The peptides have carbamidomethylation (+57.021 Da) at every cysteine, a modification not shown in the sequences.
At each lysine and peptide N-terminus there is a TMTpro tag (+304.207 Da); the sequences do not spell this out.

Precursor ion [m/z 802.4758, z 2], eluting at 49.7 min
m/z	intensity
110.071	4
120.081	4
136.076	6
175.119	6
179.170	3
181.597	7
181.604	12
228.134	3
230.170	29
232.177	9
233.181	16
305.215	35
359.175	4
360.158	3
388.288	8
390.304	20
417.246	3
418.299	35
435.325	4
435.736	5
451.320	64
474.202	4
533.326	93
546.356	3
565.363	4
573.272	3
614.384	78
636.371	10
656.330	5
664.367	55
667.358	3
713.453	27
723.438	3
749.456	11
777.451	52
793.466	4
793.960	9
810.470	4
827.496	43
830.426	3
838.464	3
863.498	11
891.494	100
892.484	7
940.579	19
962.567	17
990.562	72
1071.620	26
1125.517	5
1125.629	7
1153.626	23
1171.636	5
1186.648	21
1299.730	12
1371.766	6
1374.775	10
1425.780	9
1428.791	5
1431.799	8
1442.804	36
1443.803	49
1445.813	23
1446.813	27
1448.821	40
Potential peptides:
- LDMLNVYK (99%)
Elemental formula: C61[13C]14H124N12[15N]4O19S | Theoretical neutral mass: 1602.9300 Da | Precursor error: +4.4 ppm | Share of listed intensity explained: 69% | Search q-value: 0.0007 | Protein: Exportin-1 (Xpo1, Q6P5F9) | Organism: Mus musculus | Precursor neutral mass: 1602.937 Da | Cleavage: one end was not made by the enzyme
Peak identities: imm Y = 136.076; internal LN = 228.134; whole tag = 305.215; internal MLN = 359.175; internal DML = 360.158; a1 = 390.304; b1 = 418.299; y1 = 451.320; internal DMLN = 474.202; b2 = 533.326; y2 = 614.384; a3 = 636.371; b3 = 664.367; y3 = 713.453; a4 = 749.456; b4 = 777.451; p-18(2+) = 793.466; p-17(2+) = 793.960; y4-17 = 810.470; y4 = 827.496; a5 = 863.498; b5 = 891.494; y5 = 940.579; a6 = 962.567; b6 = 990.562; y6 = 1071.620; a7 = 1125.629; b7 = 1153.626; y7 = 1186.648

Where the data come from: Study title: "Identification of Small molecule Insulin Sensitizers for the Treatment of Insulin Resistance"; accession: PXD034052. Sample species: Mus musculus. The protein sample was treated with trypsin for digestion. Instrument = Orbitrap Eclipse; fragmentation = HCD.